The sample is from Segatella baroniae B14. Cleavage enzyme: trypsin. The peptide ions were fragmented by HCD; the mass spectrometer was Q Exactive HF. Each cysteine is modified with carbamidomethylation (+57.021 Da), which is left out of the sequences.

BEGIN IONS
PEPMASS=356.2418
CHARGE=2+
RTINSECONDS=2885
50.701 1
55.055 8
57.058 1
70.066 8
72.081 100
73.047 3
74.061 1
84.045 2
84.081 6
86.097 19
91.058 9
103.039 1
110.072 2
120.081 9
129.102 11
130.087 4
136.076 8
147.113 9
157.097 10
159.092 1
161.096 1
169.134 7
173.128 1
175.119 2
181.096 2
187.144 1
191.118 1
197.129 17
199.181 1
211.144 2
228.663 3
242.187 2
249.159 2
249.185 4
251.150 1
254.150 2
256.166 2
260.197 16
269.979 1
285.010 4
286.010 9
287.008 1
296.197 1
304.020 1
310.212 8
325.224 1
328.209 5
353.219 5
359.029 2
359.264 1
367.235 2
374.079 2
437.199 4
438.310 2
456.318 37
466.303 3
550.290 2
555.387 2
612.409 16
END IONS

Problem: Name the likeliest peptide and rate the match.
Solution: VGVPVIK - 99%

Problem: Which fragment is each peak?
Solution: 70.066 imm P, 72.081 imm V, 84.081 imm K-NH3, 86.097 imm L/I, 129.102 a(2)+, 130.087 y(1)-NH3+, 147.113 y(1)+, 157.097 b(2)+, 169.134 internal-VP-CO, 197.129 internal-VP, 228.663 y(4)++, 242.187 y(2)-H2O+, 254.150 internal-GVP, 256.166 b(3)+, 260.197 y(2)+, 296.197 internal-VPV, 310.212 internal-PVI, 325.224 a(4)+, 353.219 b(4)+, 359.264 y(3)+, 438.310 y(4)-H2O+, 456.318 y(4)+, 555.387 y(5)+, 612.409 y(6)+

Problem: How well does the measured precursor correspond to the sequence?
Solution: Calculated m/z 356.2418 implies an error of 0.0 ppm.